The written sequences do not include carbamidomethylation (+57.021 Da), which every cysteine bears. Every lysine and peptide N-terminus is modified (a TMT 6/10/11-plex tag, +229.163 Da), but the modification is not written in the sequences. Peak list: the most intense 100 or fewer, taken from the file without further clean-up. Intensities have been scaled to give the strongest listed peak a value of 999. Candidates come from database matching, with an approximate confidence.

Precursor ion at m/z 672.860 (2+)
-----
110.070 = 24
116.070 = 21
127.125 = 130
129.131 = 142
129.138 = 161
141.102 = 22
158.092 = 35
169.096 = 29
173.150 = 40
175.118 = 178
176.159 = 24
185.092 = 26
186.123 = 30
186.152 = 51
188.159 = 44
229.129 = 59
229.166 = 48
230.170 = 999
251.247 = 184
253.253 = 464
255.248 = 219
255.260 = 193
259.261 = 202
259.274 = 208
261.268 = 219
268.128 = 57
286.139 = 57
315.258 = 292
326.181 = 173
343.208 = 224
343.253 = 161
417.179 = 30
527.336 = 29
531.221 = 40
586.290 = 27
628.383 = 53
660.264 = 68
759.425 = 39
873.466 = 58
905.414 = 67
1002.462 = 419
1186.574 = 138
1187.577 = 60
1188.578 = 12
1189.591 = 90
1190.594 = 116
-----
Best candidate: LPSTMNEPAR (confident, 99%)
Share of listed intensity explained: 59%
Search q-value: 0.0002
Measured neutral mass: 1343.705 Da
Residues whose order the peaks leave open: P8-A9
Ions assigned: 127.125 reporter, 129.131 reporter, 129.138 reporter, 158.092 y(1)-NH3, 175.118 y(1), 229.129 y(2)-NH3, 230.170 whole tag, 268.128 internal PST-H2O, 286.139 internal PST, 315.258 a(1), 326.181 y(3)-NH3, 343.208 y(3), 343.253 b(1), 417.179 internal PSTM, 527.336 b(3), 531.221 internal PSTMN, 586.290 y(5), 628.383 b(4), 660.264 internal PSTMNE, 759.425 b(5), 873.466 b(6), 905.414 y(8), 1002.462 y(9)

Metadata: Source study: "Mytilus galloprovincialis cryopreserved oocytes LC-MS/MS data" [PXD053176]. Origin (species): Mytilus galloprovincialis. Conditions of this sample: material: oocytes; multiplexed conditions: seawater control, DMSO 1.5 M, ethylene glycol 1.5 M, each cryoprotectant with flash freezing or monitored slow freezing; fraction: 5. The digestion used trypsin. What were the spectra measured on? LTQ Orbitrap Elite.